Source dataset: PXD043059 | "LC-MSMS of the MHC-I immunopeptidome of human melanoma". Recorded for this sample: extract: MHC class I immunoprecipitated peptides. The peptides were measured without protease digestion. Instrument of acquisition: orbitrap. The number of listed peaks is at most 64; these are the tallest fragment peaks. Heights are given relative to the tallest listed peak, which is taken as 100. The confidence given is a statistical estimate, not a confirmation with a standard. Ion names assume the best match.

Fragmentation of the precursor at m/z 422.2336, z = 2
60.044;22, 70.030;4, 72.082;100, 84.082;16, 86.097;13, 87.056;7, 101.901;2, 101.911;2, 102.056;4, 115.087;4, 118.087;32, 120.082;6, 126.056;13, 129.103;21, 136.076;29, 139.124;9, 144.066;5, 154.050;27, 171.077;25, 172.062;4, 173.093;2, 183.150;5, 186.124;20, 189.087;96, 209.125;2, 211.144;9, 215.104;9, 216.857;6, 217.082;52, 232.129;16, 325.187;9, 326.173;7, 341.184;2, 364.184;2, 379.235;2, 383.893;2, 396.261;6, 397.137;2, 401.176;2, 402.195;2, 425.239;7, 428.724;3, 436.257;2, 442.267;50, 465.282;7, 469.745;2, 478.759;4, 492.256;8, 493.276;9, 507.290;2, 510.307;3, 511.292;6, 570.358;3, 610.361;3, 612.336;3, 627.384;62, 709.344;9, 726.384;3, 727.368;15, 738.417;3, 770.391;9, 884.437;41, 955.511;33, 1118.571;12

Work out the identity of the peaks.
m/z 118.09: y_1 +V
m/z 232.13: y_2 +N
m/z 442.27: y_4 +PL
m/z 570.36: y_5 +K
m/z 627.38: y_6 +G
m/z 217.08: b_2 +SE
m/z 402.20: b_4 +GK
m/z 612.34: b_6 +PL
m/z 726.38: b_7 +N
m/z 215.10: y_2-NH3
m/z 425.24: y_4-NH3
m/z 610.36: y_6-NH3
m/z 738.42: y_7-H2O
m/z 60.04: a_1
m/z 189.09: a_2
m/z 183.15: int(PL-CO)
m/z 186.12: int(GK)
m/z 211.14: int(PL)
m/z 325.19: int(PLN)
m/z 396.26: int(GKPL)
m/z 72.08: V immonium
m/z 84.08: K-NH3 immonium
m/z 86.10: L/I immonium
m/z 87.06: N immonium
m/z 102.06: E immonium

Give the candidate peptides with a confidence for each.
1) SEGKPLNV | 0.99

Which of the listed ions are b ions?
b2, b4, b6 and b7.

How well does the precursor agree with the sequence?
The error is +3.4 ppm relative to the theoretical m/z of 422.2322.

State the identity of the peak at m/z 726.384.
m/z: 726.384 | Ion: b_7 | Description: the first 7 residues (SEGKPLN), charge 1+

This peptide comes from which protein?
26S proteasome non-ATPase regulatory subunit 9 (PSMD9, O00233), residues 183 to 190.